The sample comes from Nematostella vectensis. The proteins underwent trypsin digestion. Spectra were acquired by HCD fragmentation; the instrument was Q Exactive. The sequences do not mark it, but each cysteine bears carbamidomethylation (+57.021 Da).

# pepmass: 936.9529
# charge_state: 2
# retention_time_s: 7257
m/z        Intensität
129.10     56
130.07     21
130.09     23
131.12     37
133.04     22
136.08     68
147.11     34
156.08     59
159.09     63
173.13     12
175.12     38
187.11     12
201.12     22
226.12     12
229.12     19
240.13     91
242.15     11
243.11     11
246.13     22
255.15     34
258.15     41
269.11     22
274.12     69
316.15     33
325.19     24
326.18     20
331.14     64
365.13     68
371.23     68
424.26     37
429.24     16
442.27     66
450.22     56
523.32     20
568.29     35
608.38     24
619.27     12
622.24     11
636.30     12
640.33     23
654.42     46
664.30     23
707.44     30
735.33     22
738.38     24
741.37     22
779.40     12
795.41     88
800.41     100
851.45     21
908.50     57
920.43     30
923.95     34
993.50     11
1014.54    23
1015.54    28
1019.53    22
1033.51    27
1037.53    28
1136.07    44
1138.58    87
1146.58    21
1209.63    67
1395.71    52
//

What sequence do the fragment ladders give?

The precursor at m/z 936.9529 with charge 2+ has a neutral mass of 1871.891 Da.

y series (read from the C-terminus; start 19.018, water plus a proton):
y1 156.08: +137.06 = H
y2 255.15: +99.07 = V
y3 326.18: +71.03 = A
y5 568.29: +242.11 = a gap that fits E + L/I, or N + Q (order open)
y7 738.38: +170.09 = a gap that fits A + V, or G + L/I (order open)
y8 795.41: +57.03 = G
y9 908.50: +113.09 = L/I
y10 1037.53: +129.03 = E
y11 1138.58: +101.05 = T
y12 1209.63: +71.05 = A
y13 1395.71: +186.08 = W
From the last y ion to the intact peptide (MH+): 477.19 = residues not identified by this step

b ladder as read from the N-terminus, with a proton (1.007) as the base:
b2 274.12: +273.11 = a gap that fits C(+57.02) + L/I, or S + W (order open)
b3 331.14: +57.02 = G
b5 664.30: +333.16 = a gap that fits F + W (order open)
b6 735.33: +71.03 = A

From b 331.14, y 1395.71 and the neutral mass: 147.06 = F

Together the steps give [gap 273.11]GFWATELG[gap 170.09][gap 242.11]AVH, with each open stretch written as its mass. L stands for leucine or isoleucine, which have the same mass.

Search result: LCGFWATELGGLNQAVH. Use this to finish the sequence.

- LC[Carbamidomethyl]: calculated 273.115, observed 273.11
- GL: calculated 170.106, observed 170.09
- NQ: calculated 242.102, observed 242.11
Total: 1871.899 Da calculated, 1871.891 Da from the precursor.

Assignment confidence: 99%
Explained peaks:
133.04 imm. C(cam)
156.08 y1
159.09 imm. W
243.11 int. NQ
246.13 a2
255.15 y2
274.12 b2
326.18 y3
331.14 b3
365.13 int. CGF
568.29 y5
636.30 a5
664.30 b5
735.33 b6
738.38 y7
795.41 y8
800.41 y15^2+
908.50 y9
1019.53 y10-H2O
1037.53 y10
1138.58 y11
1209.63 y12
1395.71 y13